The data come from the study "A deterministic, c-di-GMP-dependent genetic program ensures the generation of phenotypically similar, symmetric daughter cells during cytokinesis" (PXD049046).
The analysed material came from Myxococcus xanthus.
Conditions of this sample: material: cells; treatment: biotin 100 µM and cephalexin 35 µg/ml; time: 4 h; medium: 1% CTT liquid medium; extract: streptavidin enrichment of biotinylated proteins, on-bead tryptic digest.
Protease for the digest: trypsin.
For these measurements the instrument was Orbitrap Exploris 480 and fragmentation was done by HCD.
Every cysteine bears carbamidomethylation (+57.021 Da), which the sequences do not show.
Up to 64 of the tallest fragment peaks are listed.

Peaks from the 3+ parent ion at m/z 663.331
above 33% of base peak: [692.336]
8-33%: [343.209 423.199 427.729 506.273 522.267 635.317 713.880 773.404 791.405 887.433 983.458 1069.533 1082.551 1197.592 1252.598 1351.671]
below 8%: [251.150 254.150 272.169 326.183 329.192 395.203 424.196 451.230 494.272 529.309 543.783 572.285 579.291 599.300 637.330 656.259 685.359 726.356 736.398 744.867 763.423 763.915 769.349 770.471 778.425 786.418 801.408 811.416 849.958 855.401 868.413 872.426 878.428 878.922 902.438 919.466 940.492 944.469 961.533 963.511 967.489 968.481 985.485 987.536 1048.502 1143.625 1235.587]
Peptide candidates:
1. TLGDLHVGFEQVGEYPAR - firm
Modifications: none
Share of listed intensity explained: 62%
Source protein: Restriction/modification enzyme (MXAN_1808, Q1DBB9)
Position in protein: 1509-1526
Species: Myxococcus xanthus
Assignments: 692.336 -> y6; 791.405 -> y7; 506.273 -> y4; 887.433 -> y16++; 1252.598 -> y11; 343.209 -> y3; 1197.592 -> b11; 1069.533 -> b10; 423.199 -> GDLH internal; 635.317 -> y5; 1351.671 -> y12; 801.408 -> y14++; 326.183 -> y3-NH3; 878.922 -> y16-NH3++; 736.398 -> b7; 919.466 -> y8; 744.867 -> y13++; 637.330 -> b6; 940.492 -> b9; 254.150 -> b3-H2O; 1048.502 -> y9; 599.300 -> b11++; 251.150 -> LH internal; 451.230 -> y8-H2O++; 878.428 -> y16-H2O++; 902.438 -> y8-NH3